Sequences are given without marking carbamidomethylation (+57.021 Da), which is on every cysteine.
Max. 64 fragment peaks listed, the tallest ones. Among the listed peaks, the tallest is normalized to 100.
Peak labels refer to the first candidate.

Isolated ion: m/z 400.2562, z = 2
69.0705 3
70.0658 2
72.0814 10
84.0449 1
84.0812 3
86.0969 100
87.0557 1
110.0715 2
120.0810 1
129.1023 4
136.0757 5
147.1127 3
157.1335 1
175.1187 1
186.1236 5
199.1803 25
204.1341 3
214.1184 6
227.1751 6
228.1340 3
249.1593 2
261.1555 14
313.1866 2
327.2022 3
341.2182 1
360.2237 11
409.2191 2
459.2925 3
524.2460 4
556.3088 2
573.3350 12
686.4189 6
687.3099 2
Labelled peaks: y1 +K (147.11), y2 +G (204.13), y3 +G (261.16), y4 +V (360.22), y5 +V (459.29), y6 +N (573.34), y7 +L (686.42), b2 +IL (227.18), b3 +N (341.22), y1-H2O (129.10), y2-H2O (186.12), y6-NH3 (556.31), a2 (199.18), NV internal (214.12), LN internal (228.13), NVV internal (313.19), LNV internal (327.20), immonium V (72.08), immonium K-NH3 (84.08), immonium L/I (86.10), immonium N (87.06)
Best hit: ILNVVGGK
How sure: very high
Close rivals: none
Mods: none; Calculated mass: 798.4963 Da; Intensity explained: 89%; Bond coverage: 7 of 7; Neutral mass: 798.498 Da; Stretches of unproven order: none

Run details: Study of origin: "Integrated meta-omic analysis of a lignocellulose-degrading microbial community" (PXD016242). Recorded for this sample: organism: SEM1b microbial consortium (Ruminiclostridium thermocellum, Coprothermobacter proteolyticus, Methanothermobacter thermautotrophicus and others); material: cells from culture; medium: spruce cellulose medium; time: 23 h. Protein cleavage by trypsin. Instrument: Q Exactive (fragmentation by HCD).